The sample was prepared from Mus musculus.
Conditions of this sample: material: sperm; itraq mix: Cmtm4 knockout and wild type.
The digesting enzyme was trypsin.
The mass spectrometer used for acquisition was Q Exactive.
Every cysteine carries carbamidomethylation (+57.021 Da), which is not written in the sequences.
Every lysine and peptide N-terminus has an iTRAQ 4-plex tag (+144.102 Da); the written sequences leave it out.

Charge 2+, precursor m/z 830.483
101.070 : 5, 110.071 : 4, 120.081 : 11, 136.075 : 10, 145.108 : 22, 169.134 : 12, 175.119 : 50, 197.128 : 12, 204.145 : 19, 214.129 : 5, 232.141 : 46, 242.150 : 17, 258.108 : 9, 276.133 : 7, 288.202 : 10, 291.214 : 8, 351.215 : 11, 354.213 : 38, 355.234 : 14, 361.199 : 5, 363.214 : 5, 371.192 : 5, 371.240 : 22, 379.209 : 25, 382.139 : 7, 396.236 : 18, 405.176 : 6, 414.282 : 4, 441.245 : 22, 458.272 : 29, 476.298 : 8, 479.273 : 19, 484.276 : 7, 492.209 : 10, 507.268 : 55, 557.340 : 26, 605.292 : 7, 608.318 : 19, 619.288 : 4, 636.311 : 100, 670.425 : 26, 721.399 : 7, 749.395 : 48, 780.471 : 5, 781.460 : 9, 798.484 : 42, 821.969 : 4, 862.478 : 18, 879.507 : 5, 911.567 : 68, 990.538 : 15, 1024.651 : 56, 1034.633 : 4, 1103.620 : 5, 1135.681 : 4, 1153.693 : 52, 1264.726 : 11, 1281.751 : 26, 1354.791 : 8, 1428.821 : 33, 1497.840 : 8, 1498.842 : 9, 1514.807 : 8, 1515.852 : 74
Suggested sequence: SFQEILQIVSPVR, high
Modifications: only the fixed ones | Bonds covered: 11 of 12 | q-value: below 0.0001 | Organism: Mus musculus | Neutral mass: 1658.951 Da
Peaks accounted for: b4 = 636.311 | y8 = 911.567 | y9 = 1024.651 | b3 = 507.268 | y10 = 1153.693 | y1 = 175.119 | b5 = 749.395 | b1 = 232.141 | y7 = 798.484 | y3-NH3 = 354.213 | y12 = 1428.821 | y4 = 458.272 | y6 = 670.425 | y11 = 1281.751 | y5 = 557.340 | b2 = 379.209 | y4-NH3 = 441.245 | intact tag = 145.108 | y3 = 371.240 | a1 = 204.145 | a3 = 479.273 | a4 = 608.318 | b6 = 862.478 | LQ internal = 242.150 | b7 = 990.538 | ILQ internal = 355.234 | PV-CO internal = 169.134 | PV internal = 197.128 | a2 = 351.215 | y11-NH3 = 1264.726 | immonium F = 120.081 | y7-NH3 = 781.460 | QE internal = 258.108 | FQ internal = 276.133 | QEIL internal = 484.276 | a5 = 721.399 | FQE internal = 405.176 | b8 = 1103.620 | QEI internal = 371.192 | y7-H2O = 780.471 | immonium Q = 101.070 | b2-H2O = 361.199 | p-NH3 2+ = 821.969 | y10-H2O = 1135.681 | b4-NH3 = 619.288